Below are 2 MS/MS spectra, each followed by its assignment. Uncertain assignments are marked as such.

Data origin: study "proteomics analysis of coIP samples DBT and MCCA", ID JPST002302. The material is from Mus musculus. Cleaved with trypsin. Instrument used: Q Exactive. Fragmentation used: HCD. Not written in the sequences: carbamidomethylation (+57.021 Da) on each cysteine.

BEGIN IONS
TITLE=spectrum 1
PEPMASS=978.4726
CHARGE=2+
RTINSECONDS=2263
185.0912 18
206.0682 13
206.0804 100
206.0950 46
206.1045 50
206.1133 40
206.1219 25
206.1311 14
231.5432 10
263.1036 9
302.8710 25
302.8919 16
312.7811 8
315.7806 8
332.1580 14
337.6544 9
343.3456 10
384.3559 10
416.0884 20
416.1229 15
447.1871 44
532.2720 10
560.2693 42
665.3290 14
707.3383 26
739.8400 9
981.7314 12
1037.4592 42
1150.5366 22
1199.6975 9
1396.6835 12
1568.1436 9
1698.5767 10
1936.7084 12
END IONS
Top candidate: [+42.0106]-AAFDIFVLGAEDGCISTK
Est. probability: 40%
Neutral mass: 1954.931 Da
Peak annotations: 185.0912 b2, 332.1580 b3, 447.1871 b4, 532.2720 a5, 560.2693 b5, 665.3290 y6, 707.3383 b6, 1037.4592 y10, 1150.5366 y11, 1396.6835 y13

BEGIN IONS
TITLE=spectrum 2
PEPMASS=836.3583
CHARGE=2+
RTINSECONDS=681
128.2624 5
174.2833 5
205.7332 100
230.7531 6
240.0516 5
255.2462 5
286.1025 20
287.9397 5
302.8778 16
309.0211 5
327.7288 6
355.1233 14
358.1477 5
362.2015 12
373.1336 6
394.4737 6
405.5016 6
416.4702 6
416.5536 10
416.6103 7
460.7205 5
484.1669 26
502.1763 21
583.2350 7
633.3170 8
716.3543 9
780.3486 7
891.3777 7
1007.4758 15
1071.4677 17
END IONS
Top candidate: [+26.0157]-SGDSEVYQM[+15.9949]GDVSQK
Est. probability: 85%
Explained intensity: 45%
From protein: Single-stranded DNA-binding protein, mitochondrial (Ssbp1, Q9CYR0)
Protein's organism: Mus musculus
Neutral mass: 1670.702 Da
Peak annotations: 286.1025 b3, 355.1233 b4-H2O, 362.2015 y3, 373.1336 b4, 484.1669 b5-H2O, 502.1763 b5, 583.2350 b6-H2O, 633.3170 y6, 716.3543 y7-CH4SO, 780.3486 y7, 891.3777 y8-NH3, 1007.4758 y9-CH4SO, 1071.4677 y9